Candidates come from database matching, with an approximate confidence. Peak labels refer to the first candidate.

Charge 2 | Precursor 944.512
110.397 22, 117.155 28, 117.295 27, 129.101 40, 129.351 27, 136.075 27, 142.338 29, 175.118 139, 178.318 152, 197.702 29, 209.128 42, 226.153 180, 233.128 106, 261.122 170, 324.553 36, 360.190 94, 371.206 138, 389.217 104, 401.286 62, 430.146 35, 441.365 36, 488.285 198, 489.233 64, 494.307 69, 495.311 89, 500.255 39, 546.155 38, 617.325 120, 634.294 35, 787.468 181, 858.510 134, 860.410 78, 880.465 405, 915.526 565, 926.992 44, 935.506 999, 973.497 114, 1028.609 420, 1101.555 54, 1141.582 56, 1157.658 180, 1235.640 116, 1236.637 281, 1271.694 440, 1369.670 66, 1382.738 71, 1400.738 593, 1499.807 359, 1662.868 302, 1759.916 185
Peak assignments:
136.075 imm Y
175.118 y1
209.128 b2-NH3
226.153 b2
233.128 internal PY-CO
261.122 internal PY
360.190 internal PYV
371.206 b3-H2O
389.217 b3
401.286 y3
488.285 b4
489.233 internal PYVE
617.325 b5
787.468 y7
858.510 y8
860.410 b7
880.465 y16++
915.526 y9
935.506 prec-H2O++
973.497 b8
1028.609 y10
1101.555 b10
1157.658 y11
1271.694 y12
1382.738 y13-H2O
1400.738 y13
1499.807 y14
1662.868 y15
1759.916 y16
Shortlist: {"KPYVENELGAGTVELLR": "very high"}
Mods: none
Formula: C84H138N22O27
Calculated monoisotopic mass: 1887.0102 Da
Intensity explained: 83%
Bonds covered: 12 of 16
Observed mass: 1887.009 Da
Stretches of unproven order: G11-E14

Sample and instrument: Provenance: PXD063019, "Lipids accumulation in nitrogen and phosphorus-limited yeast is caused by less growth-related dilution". The study covers Yarrowia lipolytica and Rhodotorula toruloides. Experimental condition: strain: IFO0880; material: cells; method: label-free data-dependent acquisition, Orbitrap Fusion Lumos. Proteolysis: trypsin. Peptides were fragmented with HCD.